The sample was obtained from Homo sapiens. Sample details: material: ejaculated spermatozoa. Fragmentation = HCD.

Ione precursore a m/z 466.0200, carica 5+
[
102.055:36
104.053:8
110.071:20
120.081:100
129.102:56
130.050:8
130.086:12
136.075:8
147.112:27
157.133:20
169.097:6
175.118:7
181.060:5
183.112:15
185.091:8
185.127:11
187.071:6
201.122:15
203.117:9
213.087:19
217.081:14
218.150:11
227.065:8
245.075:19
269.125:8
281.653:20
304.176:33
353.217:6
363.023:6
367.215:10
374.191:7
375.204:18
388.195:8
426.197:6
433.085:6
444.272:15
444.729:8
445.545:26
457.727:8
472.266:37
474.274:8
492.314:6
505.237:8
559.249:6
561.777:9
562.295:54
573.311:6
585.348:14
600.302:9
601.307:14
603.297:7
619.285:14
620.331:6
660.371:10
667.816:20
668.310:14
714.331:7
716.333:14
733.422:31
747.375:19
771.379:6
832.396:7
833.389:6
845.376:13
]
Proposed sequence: RFPAEDEFPDLSAHNNHMAK
Match probability: 0.99
Modifications: none
Molecular formula: C101H148N30O32S
Calculated monoisotopic mass: 2325.0597 Da
Error: +1.7 ppm
Matched intensity: 61%
Cleavages seen: 13 of 19
From protein: Creatine kinase B-type (CKB, P12277)
Order not shown by the fragments: R1-F2, P3-A4, S12-A13, N15-M18
Fragment assignments:
147.112 y1
218.150 y2
714.331 y6
426.197 y7²⁺
505.237 y9²⁺
561.777 y10²⁺
619.285 y11²⁺
667.816 y12²⁺
445.545 y12³⁺
304.176 b2
472.266 b4
601.307 b5
716.333 b6
845.376 b7
129.102 y1-H2O
130.086 y1-NH3
444.272 a4
573.311 a5
169.097 PA internal
183.112 LS-H2O internal
185.091 PD-CO internal
201.122 LS internal
213.087 PD internal
217.081 ED-CO internal
227.065 ED-H2O internal
245.075 ED internal
102.055 immonium E
104.053 immonium M
110.071 immonium H
120.081 immonium F